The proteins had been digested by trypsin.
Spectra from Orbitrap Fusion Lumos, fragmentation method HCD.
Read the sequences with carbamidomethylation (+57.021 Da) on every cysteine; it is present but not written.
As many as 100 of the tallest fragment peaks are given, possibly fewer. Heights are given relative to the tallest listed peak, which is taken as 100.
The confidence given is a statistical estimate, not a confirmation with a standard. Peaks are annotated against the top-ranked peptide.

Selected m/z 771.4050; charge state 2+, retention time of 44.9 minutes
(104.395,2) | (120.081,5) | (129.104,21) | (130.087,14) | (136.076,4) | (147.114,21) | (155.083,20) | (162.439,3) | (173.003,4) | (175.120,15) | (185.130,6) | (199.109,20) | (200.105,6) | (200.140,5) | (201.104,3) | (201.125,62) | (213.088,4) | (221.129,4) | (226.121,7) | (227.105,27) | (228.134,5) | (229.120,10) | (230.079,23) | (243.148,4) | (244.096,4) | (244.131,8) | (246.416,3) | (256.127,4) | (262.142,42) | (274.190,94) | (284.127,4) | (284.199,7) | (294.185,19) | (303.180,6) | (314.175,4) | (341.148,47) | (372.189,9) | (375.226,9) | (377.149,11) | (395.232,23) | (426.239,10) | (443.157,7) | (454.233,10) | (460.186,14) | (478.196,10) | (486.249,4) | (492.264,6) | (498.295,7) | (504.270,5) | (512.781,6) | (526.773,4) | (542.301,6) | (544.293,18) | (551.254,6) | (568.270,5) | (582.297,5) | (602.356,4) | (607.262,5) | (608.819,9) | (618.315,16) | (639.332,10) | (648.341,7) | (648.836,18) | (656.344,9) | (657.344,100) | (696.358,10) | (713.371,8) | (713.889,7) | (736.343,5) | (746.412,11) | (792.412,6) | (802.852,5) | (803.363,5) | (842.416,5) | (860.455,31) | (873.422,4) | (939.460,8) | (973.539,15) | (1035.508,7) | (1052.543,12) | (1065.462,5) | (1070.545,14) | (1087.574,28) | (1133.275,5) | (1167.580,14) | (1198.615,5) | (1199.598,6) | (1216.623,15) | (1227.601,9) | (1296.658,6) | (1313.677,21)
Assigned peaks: 147.114 (y1 +K), 262.142 (y2 +D), 375.226 (y3 +I), 504.270 (y4 +E), 618.315 (y5 +N), 746.412 (y6 +K), 860.455 (y7 +N), 973.539 (y8 +I), 1087.574 (y9 +N), 544.293 (y9(2+)), 1216.623 (y10 +E), 608.819 (y10(2+)), 1313.677 (y11 +P), 657.344 (y11(2+)), 713.889 (y12(2+) +L), 229.120 (b2 +DL), 1167.580 (b10), 129.104 (y1-H2O), 130.087 (y1-NH3), 244.131 (y2-H2O), 1070.545 (y9-NH3), 1198.615 (y10-H2O), 1199.598 (y10-NH3), 1296.658 (y11-NH3), 648.341 (y11-H2O(2+)), 648.836 (y11-NH3(2+)), 551.254 (b5-H2O), 454.233 (b8-NH3(2+)), 201.125 (a2), 199.109 (PE-CO internal), 200.140 (NI-CO internal), 227.105 (PE internal), 228.134 (NI internal), 243.148 (NK internal), 244.096 (EN internal), 341.148 (PEN internal), 372.189 (KNE internal)
Interpretation: DLPENINKNEIDK, high
Mods: none | Molecular formula: C65H108N18O25 | Matched intensity: 58% | Bond coverage: 12 of 12 | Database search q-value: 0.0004 | Residues the ladder does not order: none